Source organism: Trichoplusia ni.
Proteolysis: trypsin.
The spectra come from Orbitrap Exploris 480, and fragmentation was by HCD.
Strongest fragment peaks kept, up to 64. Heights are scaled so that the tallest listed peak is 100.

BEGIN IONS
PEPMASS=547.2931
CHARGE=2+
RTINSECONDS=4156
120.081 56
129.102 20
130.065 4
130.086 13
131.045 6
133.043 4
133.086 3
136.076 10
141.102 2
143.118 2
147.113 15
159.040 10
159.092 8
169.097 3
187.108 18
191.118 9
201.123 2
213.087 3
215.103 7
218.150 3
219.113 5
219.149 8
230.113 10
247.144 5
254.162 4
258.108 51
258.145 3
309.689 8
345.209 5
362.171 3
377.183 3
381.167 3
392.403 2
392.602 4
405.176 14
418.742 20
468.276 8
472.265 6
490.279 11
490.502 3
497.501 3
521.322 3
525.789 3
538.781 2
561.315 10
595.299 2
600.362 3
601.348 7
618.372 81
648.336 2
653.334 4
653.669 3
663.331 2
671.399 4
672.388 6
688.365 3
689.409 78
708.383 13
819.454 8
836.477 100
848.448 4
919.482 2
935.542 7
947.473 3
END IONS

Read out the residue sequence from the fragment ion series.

With m/z 547.2931 and charge 2+, the precursor has a neutral mass of 1092.572 Da.

With water plus a proton (19.018) as the starting point, the y ladder from the C-terminus reads:
y1 147.113: +128.095 = K
y2 218.150: +71.037 = A
y4 521.322: +303.172 = possibly F + R (order not shown)
y5 618.372: +97.050 = P
y6 689.409: +71.037 = A
y7 836.477: +147.068 = F
y8 935.542: +99.065 = V
Beyond the last y ion, up to the whole peptide (MH+): 158.04 = D with the terminal +43.01

b ions in order from the N-terminus, measured from a proton (1.007):
b1 159.040: +158.033 = D with the terminal +43.01
b2 258.108: +99.068 = V
b3 405.176: +147.068 = F
b ion 947.473: +542.297 = residues left unassigned
MH+ - H2O - last b ion: 128.10 = K

What the steps support is (+43.01)-DVFAP<303.172>AK; they leave the rest open.

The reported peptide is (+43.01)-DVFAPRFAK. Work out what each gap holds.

303.172 Da is RF, whose residues add up to 303.170.
Whole peptide: calculated 1092.572 Da, measured 1092.572.

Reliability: 90%
Peaks accounted for: 120.08 is imm(F), 129.10 is y1-H2O, 130.09 is y1-NH3, 131.05 is a1, 141.10 is int. AP-CO, 147.11 is y1, 159.04 is b1, 169.10 is int. AP, 191.12 is int. FA-CO, 201.12 is y2-NH3, 218.15 is y2, 219.11 is int. FA, 219.15 is int. VF-CO, 230.11 is a2, 247.14 is int. VF, 254.16 is int. PR, 258.11 is b2, 309.69 is y5++, 345.21 is y6++, 377.18 is a3, 405.18 is b3, 418.74 is y7++, 468.28 is y8++, 472.27 is int. FAPR, 521.32 is y4, 538.78 is prec-NH3++, 601.35 is y5-NH3, 618.37 is y5, 672.39 is y6-NH3, 689.41 is y6, 819.45 is y7-NH3, 836.48 is y7, 919.48 is a8, 935.54 is y8, 947.47 is b8